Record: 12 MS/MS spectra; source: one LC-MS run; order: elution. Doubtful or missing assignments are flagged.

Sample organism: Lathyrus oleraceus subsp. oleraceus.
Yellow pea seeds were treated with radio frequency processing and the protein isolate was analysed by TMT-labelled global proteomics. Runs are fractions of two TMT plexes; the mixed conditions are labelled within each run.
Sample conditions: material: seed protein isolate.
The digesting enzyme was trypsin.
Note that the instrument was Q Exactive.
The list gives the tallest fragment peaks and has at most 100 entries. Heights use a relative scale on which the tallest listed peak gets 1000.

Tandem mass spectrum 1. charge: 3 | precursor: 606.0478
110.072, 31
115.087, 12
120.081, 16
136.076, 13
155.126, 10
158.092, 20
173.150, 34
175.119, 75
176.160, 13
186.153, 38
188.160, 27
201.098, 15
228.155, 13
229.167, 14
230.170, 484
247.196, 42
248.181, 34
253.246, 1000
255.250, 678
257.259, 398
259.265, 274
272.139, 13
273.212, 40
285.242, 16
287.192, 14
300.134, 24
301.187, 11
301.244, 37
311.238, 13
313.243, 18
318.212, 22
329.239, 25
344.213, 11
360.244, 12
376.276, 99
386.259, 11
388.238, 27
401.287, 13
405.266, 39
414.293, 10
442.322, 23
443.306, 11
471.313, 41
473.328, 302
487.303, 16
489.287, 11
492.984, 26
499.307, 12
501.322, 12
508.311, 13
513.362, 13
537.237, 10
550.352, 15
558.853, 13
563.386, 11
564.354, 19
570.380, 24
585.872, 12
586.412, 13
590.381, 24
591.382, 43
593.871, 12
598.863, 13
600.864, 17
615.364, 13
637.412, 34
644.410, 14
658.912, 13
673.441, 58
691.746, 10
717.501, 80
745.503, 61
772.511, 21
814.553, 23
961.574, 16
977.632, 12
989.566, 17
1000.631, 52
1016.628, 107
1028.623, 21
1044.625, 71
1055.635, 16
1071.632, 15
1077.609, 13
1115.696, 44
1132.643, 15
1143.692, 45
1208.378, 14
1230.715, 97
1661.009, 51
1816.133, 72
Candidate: (tmt)-GTK(tmt)PW(ox)VSLPK(tmt), 50%; else (tmt)-GTK(tmt)P(ox)WVSLPK(tmt), 25%
Same sequence; the site is what is uncertain.
Observed mass: 1815.122 Da
Fragment annotation (top candidate): whole tag (230.170), b1 (287.192), a2 (360.244), y1 (376.276), b2 (388.238), y2 (473.328), y3 (586.412), y4 (673.441), a3 (717.501), b3 (745.503), y5 (772.511), a5 (1016.628), b5 (1044.625), y7 (1071.632), a6 (1115.696), b6 (1143.692), b7 (1230.715), prec (1816.133)

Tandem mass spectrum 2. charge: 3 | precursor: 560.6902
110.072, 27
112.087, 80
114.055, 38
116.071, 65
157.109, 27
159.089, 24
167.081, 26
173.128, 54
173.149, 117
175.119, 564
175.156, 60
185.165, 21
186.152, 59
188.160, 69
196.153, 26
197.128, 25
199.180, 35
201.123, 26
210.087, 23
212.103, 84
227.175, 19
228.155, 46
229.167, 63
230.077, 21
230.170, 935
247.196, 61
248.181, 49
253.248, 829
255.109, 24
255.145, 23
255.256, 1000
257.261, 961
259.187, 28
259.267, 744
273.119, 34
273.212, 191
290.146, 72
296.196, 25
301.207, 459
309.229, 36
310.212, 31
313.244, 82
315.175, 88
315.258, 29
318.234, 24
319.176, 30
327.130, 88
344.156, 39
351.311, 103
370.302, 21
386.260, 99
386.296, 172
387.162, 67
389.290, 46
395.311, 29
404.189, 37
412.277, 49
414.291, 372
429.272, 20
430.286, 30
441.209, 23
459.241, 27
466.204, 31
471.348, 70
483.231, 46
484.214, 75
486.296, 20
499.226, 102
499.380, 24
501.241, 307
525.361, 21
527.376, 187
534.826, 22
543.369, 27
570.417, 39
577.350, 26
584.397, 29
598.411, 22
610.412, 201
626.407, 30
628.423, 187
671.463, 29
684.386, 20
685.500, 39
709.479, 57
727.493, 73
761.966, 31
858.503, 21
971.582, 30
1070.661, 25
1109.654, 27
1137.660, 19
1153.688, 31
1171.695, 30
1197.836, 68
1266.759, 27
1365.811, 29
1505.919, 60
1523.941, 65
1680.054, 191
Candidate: (tmt)-AILT(-h2o)VLK(tmt)PNDR, 75%
Observed mass: 1679.049 Da
Fragment annotation: imm. R-17 (112.087), y1-18 (157.109), y1 (175.119), whole tag (230.170), y2-17 (273.119), a1 (273.212), y2 (290.146), int(LT(-h2o)V) (296.196), b1 (301.207), int(ILT(-h2o)) (310.212), int(PND) (327.130), a2 (386.296), y3-17 (387.162), y3 (404.189), b2 (414.291), y4-18 (483.231), y4-17 (484.214), y6^2+ (486.296), a3 (499.380), y4 (501.241), b3 (527.376), int(VLK(tmt)) (570.417), y8^2+ (577.350), b4 (610.412), int(K(tmt)PND) (684.386), b5 (709.479), y5 (858.503), y6 (971.582), y7 (1070.661), y8 (1153.688), prec (1680.054)

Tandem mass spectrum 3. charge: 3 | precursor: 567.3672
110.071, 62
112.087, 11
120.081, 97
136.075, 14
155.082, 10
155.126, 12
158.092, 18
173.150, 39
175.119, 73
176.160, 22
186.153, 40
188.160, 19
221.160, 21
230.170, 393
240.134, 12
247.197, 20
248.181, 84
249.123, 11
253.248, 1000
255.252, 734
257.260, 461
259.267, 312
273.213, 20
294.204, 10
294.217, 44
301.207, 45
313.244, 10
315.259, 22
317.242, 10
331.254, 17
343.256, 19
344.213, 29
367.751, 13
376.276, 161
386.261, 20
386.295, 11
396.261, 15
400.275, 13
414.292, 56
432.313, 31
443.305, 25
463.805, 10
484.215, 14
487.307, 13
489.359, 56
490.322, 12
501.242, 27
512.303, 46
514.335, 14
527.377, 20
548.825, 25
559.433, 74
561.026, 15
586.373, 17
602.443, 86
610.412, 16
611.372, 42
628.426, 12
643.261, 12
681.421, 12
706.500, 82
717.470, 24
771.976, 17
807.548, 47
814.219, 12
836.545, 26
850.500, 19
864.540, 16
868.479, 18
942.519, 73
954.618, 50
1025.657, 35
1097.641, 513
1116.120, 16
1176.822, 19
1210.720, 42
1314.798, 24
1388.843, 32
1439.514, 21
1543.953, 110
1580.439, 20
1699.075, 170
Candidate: (tmt)-K(tmt)FTFDLLK(tmt) as its M+1 isotope, 99%
Elemental formula: C74[13C]12H138N13[15N]3O18; Observed mass: 1699.080 Da (M+1 peak)
Fragment annotation: imm. F (120.081), whole tag (230.170), b1^2+ (294.217), b2^2+ (367.751), y1 (376.276), y2 (489.359), a1 (559.433), prec-18^3+ (561.026), y3 (602.443), a2 (706.500), y4 (717.470), a3 (807.548), y5 (864.540), b5 (1097.641), b6 (1210.720), prec (1699.075)

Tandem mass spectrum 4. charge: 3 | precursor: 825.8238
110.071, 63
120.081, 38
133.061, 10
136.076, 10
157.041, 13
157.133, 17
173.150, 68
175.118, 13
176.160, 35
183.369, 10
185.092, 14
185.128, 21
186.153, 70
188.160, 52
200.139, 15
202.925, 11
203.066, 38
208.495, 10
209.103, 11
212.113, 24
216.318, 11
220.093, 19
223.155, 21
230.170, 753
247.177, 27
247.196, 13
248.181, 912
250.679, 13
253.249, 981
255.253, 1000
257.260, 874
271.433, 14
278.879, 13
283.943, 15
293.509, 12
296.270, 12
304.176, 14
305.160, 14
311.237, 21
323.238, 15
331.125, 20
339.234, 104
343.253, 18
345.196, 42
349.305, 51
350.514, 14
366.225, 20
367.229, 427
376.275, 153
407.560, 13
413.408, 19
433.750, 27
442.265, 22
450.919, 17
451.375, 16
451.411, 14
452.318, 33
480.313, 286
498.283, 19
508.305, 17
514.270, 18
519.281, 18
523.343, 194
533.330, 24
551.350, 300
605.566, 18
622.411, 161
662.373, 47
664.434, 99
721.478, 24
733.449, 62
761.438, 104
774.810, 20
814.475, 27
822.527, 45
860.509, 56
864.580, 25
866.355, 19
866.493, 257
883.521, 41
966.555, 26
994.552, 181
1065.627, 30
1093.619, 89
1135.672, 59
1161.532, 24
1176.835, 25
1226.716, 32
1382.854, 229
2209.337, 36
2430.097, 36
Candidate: (tmt)-HLALSDQVPSFTVVFK(tmt)RA as its M+2 isotope, 65%
Observed mass: 2474.450 Da (M+2 peak)
Fragment annotation: imm. H (110.071), imm. F (120.081), whole tag (230.170), int(SDQ) (331.125), a1 (339.234), b1 (367.229), b6^2+ (433.750), a2 (452.318), b2 (480.313), b3 (551.350), b4 (664.434), b5-18 (733.449), b6 (866.493), a7 (966.555), b7 (994.552), a8 (1065.627), b8 (1093.619)

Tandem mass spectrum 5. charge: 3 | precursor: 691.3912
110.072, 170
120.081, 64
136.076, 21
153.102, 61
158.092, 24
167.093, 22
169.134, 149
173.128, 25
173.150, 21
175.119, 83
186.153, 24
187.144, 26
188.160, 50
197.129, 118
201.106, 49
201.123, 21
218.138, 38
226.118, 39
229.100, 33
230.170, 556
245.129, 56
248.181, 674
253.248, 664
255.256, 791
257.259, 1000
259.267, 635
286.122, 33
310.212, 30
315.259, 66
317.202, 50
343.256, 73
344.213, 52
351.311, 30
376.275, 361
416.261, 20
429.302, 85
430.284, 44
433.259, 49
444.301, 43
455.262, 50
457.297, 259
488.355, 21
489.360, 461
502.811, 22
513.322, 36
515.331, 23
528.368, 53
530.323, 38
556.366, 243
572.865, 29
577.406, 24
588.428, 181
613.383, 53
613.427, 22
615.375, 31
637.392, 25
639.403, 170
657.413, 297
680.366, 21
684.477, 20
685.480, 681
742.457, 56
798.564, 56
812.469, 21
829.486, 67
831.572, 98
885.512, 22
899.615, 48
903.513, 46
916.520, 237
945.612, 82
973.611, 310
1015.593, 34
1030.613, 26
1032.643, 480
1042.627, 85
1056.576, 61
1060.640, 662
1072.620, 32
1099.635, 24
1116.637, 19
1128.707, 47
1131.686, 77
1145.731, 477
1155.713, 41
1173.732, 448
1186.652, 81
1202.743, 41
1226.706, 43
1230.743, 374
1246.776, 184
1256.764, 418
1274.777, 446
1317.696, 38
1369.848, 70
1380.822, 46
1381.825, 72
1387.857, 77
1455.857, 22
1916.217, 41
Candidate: (tmt)-GGLVTPMGGGVSSLNVQLR as its M+1 isotope, 90%
Elemental formula: C86[13C]4H156N25[15N]O27S; Observed mass: 2071.152 Da (M+1 peak)
Fragment annotation: y1-17 (158.092), y1 (175.119), whole tag (230.170), b2 (344.213), y3 (416.261), a3 (429.302), b3 (457.297), y4 (515.331), a4 (528.368), b4 (556.366), b5-18 (639.403), b5 (657.413), y6 (742.457), y7-17 (812.469), y7 (829.486), b7 (885.512), y8 (916.520), y9 (1015.593), b10 (1056.576), y10 (1072.620), y12 (1186.652), y13 (1317.696)

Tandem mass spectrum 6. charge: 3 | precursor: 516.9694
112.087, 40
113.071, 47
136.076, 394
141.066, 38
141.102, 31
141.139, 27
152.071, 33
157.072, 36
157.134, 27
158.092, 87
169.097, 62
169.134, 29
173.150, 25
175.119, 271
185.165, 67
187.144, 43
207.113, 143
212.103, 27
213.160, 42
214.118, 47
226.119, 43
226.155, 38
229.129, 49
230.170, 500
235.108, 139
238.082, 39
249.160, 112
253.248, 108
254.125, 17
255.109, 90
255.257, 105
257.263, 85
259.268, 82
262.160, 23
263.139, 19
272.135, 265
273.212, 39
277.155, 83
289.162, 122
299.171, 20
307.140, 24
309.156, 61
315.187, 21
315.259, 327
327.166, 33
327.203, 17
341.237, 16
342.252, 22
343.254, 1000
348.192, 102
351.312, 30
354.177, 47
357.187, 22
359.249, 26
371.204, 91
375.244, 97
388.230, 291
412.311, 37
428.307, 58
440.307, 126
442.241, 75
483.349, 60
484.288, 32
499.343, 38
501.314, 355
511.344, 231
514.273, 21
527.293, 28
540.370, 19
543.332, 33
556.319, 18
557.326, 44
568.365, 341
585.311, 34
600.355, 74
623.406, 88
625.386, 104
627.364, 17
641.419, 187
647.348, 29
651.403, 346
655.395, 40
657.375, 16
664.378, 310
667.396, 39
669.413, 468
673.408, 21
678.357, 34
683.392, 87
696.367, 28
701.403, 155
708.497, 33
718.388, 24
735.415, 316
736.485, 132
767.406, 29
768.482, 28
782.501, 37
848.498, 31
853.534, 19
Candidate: (tmt)-LQHPWVGIVNR as its M+1 isotope, 60%; else (tmt)-LQ(deam)HPWVGIVNR, 30%
The extra dalton could be deamidation or an isotope peak.
Observed mass: 1547.886 Da (M+1 peak)
Fragment annotation (top candidate): imm. R-17 (112.087), y1-17 (158.092), y1 (175.119), whole tag (230.170), y2-17 (272.135), y2 (289.162), a1 (315.259), int(IVN) (327.203), b1 (343.254), y3-17 (371.204), y3 (388.230), y4-17 (484.288), y4 (501.314)

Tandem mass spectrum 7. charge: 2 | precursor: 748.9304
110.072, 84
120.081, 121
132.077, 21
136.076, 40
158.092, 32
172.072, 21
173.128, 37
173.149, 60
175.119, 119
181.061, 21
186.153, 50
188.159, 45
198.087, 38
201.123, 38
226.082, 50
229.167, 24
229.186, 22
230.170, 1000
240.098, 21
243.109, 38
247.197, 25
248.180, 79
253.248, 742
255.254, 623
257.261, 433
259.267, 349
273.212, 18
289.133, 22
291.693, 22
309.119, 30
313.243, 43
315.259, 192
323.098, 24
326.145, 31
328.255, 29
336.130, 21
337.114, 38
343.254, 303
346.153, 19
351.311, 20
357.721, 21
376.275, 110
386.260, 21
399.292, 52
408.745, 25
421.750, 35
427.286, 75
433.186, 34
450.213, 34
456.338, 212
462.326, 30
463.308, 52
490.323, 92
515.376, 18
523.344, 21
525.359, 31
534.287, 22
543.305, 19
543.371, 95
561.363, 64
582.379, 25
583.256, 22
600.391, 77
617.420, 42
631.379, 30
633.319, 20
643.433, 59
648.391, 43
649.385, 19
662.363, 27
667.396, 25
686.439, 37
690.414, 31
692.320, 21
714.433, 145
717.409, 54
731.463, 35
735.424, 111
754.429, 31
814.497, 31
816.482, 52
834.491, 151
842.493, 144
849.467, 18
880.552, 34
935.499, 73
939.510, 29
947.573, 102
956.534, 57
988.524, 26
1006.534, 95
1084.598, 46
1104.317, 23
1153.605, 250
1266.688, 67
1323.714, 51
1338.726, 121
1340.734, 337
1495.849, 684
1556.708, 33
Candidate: (tmt)-LFASSVLVSGMR as its M+1 isotope, 99%
Elemental formula: C64[13C]4H115N16[15N]O18S; Observed mass: 1495.846 Da (M+1 peak)
Fragment annotation: imm. F (120.081), y1-17 (158.092), y1 (175.119), whole tag (230.170), y2-17 (289.133), a1 (315.259), b1 (343.254), y3-17 (346.153), y4-17 (433.186), y4 (450.213), a2 (462.326), b2 (490.323), b3 (561.363), b4 (648.391), y6 (662.363), b5-18 (717.409), b5 (735.424), b6-18 (816.482), b6 (834.491), y9 (935.499), b7 (947.573), y10-18 (988.524), y10 (1006.534), y11 (1153.605), prec (1495.849)

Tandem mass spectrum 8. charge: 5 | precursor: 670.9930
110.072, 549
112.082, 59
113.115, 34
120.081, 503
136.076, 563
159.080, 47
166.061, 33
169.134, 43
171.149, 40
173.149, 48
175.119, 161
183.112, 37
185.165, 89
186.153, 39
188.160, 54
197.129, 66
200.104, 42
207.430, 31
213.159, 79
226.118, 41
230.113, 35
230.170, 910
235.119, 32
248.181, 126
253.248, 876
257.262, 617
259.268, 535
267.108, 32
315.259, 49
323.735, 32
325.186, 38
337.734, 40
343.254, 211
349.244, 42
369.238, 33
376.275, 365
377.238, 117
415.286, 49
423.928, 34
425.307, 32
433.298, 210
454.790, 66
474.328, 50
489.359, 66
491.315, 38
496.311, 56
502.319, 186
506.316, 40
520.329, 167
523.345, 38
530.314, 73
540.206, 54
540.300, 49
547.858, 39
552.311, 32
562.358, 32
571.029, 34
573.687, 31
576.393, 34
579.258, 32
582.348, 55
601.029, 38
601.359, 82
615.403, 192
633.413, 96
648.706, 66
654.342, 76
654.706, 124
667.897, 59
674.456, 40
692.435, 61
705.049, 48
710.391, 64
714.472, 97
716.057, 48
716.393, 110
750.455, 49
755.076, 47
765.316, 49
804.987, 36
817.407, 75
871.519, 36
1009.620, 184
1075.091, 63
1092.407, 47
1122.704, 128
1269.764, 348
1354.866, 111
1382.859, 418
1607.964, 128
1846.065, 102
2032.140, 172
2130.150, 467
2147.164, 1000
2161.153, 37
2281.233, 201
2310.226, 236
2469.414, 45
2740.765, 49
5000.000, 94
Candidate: (tmt)-SK(tmt)PHTLFLPQHTDADFILVVLSGK(tmt), 75%
Observed mass: 3349.929 Da
Fragment annotation: imm. H (110.072), imm. F (120.081), int(LV-28) (185.165), int(LV) (213.159), int(PQ) (226.118), whole tag (230.170), int(PH) (235.119), b2^2+ (337.734), y1 (376.275), y2-18 (415.286), b7^3+ (423.928), y2 (433.298), b4^2+ (454.790), b5-18^2+ (496.311), y3-18 (502.319), y3 (520.329), b11^3+ (582.348), y4-18 (615.403), y4 (633.413), b2 (674.456), y5-18 (714.472), b15^3+ (716.393), b5 (1009.620), b6 (1122.704), b7 (1269.764), a8 (1354.866), b8 (1382.859), b10 (1607.964), b12 (1846.065), b14 (2032.140), b15-17 (2130.150), b15 (2147.164)

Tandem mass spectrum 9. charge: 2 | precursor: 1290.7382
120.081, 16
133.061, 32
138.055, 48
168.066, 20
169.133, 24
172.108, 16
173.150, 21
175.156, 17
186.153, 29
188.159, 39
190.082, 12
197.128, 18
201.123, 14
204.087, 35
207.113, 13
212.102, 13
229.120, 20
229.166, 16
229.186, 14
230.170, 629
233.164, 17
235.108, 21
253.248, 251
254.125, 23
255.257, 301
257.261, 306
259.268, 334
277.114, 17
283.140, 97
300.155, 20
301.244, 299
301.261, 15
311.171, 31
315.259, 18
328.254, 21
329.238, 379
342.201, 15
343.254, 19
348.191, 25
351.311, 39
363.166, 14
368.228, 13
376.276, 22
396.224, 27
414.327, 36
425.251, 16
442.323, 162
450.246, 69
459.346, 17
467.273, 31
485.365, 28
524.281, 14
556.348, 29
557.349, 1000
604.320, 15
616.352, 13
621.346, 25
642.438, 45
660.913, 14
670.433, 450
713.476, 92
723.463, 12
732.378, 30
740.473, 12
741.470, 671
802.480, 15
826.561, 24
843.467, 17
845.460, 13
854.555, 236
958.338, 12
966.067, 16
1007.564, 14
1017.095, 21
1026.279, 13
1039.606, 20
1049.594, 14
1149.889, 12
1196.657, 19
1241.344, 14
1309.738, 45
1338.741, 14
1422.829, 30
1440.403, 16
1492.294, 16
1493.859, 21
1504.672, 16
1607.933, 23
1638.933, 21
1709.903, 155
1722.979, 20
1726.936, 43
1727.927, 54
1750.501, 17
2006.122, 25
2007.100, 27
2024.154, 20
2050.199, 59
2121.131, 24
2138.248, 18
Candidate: (tmt)-VLDLAIPVNRPGQLQSFLLSGN, 50%; else (tmt)-VLDLAIPVNRPGQIQSFLLSGN, 50%
The sequence fits with Ile and with Leu.
Observed mass: 2579.462 Da
Fragment annotation (top candidate): imm. F (120.081), y1 (133.061), int(PV-28) (169.133), y2 (190.082), int(PV) (197.128), int(LS) (201.123), int(SF-28) (207.113), int(LD) (229.120), whole tag (230.170), int(SF) (235.108), y3 (277.114), int(PGQ) (283.140), int(DLA) (300.155), a1 (301.244), int(PVN) (311.171), b1 (329.238), int(LDL) (342.201), int(SFL) (348.191), int(QSF) (363.166), int(PGQL) (396.224), a2 (414.327), b2 (442.323), int(PVNR) (467.273), int(PGQLQ) (524.281), b3 (557.349), int(PVNRPG) (621.346), a4 (642.438), b4 (670.433), a5 (713.476), b5-18 (723.463), b5 (741.470), a6 (826.561), b6 (854.555), b16^2+ (966.067), b17^2+ (1039.606), y16-17 (1709.903), y16 (1726.936), y16 isotope (1727.927), y19-18 (2006.122), y19-17 (2007.100), y20-18 (2121.131)

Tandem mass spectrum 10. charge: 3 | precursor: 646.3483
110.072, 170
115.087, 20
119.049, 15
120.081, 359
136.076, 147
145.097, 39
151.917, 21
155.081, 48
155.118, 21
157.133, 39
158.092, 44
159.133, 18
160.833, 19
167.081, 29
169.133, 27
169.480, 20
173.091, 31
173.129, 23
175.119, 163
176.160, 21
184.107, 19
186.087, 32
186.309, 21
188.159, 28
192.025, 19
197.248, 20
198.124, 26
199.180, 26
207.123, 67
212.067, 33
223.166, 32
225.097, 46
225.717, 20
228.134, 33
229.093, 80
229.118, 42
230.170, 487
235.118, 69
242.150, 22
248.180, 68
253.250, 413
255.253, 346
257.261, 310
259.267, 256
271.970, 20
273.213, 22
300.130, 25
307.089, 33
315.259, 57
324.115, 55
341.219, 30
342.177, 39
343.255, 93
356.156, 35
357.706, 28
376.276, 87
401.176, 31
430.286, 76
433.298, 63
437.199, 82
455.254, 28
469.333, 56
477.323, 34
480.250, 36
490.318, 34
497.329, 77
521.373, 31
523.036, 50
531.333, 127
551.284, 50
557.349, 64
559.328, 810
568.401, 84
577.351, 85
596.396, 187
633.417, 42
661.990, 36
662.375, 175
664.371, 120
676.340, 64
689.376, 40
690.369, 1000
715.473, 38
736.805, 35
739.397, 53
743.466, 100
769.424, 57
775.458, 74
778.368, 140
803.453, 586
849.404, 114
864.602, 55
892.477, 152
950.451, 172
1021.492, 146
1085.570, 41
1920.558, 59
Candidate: [+229.1629]-LSEMLIATANNIIC[+45.9877]R, 90%
Observed mass: 1936.023 Da
Fragment annotation: y1-17 (158.092), y1 (175.119), whole tag (230.170), int(ANN) (300.130), y2-17 (307.089), a1 (315.259), y2 (324.115), int(NII) (341.219), int(NNI) (342.177), b1 (343.255), int(TANN) (401.176), b2 (430.286), y3 (437.199), a3 (531.333), b3 (559.328), a4 (662.375), b4 (690.369), a5 (775.458), y6 (778.368), b5 (803.453), y7 (849.404), y8 (950.451), y9 (1021.492)

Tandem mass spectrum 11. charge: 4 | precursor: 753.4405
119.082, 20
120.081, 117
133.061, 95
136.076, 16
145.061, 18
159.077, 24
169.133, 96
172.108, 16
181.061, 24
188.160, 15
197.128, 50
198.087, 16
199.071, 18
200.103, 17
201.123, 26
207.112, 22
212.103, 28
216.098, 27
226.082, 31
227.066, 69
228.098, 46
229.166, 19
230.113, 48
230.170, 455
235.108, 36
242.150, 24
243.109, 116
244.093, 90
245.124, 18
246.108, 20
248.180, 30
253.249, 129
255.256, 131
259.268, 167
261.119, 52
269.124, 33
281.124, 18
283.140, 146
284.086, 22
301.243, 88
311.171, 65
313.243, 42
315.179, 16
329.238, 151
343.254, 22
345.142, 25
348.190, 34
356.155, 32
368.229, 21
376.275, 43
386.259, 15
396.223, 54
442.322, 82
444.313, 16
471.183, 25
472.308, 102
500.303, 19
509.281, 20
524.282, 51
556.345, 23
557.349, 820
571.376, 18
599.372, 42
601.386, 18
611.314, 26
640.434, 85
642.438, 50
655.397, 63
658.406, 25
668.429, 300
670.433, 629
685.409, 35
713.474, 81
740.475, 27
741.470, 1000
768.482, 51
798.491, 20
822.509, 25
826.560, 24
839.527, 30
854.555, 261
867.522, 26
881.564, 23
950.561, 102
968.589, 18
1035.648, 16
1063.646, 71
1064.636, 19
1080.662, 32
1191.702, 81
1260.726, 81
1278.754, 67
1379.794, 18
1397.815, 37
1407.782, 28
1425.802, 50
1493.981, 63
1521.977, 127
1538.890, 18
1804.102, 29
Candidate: (tmt)-VLDLAIPVNK(tmt)PGQLQSFLLSGTQN, 90%
Elemental formula: C131[13C]8H230N32[15N]2O39; Error: +2.0 ppm; Observed mass: 3009.733 Da
Fragment annotation: imm. F (120.081), y1 (133.061), int(SG) (145.061), int(GT) (159.077), int(PV-28) (169.133), int(PV) (197.128), int(QS-18) (198.087), int(LS) (201.123), int(SF-28) (207.112), int(TQ-18) (212.103), int(QS) (216.098), int(SGT-18) (228.098), int(TQ) (230.113), whole tag (230.170), int(SF) (235.108), int(QL) (242.150), y2-18 (243.109), y2-17 (244.093), int(SGT) (246.108), y2 (261.119), int(PGQ) (283.140), a1 (301.243), int(PVN) (311.171), b1 (329.238), y3-17 (345.142), int(SFL) (348.190), int(PGQL) (396.223), b2 (442.322), int(NK(tmt)-28) (444.313), int(NK(tmt)) (472.308), int(PGQLQ) (524.282), b3 (557.349), int(VNK(tmt)) (571.376), int(PGQLQS) (611.314), a4 (642.438), int(PVNK(tmt)) (668.429), b4 (670.433), a5 (713.474), b5 (741.470), int(PVNK(tmt)PG) (822.509), a6 (826.560), b6 (854.555), a10 (1493.981), b10 (1521.977), b13 (1804.102)

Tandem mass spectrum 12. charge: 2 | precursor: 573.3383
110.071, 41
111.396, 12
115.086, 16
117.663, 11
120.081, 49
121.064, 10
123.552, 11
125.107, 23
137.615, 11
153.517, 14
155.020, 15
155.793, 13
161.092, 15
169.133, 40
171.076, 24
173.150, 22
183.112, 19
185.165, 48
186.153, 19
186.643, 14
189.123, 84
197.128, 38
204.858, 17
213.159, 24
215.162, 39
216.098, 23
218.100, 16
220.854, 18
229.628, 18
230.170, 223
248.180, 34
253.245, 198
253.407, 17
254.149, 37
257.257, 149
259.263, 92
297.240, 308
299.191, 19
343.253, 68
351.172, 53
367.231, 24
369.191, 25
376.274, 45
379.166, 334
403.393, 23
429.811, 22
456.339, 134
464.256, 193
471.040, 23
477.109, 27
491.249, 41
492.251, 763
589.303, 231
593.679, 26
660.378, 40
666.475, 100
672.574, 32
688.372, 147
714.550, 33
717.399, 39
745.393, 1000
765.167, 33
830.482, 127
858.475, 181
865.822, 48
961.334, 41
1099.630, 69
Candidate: [+229.1629]-C[+45.9877]IPVGLVIG, 70%
Observed mass: 1144.662 Da
Fragment annotation: int(PV-28) (169.133), int(LV-28) (185.165), y2 (189.123), int(PV) (197.128), int(LV) (213.159), whole tag (230.170), int(PVG) (254.149), a1 (351.172), int(IPVG) (367.231), b1 (379.166), a2 (464.256), b2 (492.251), b3 (589.303), a4 (660.378), b4 (688.372), a5 (717.399), b5 (745.393), a6 (830.482), b6 (858.475)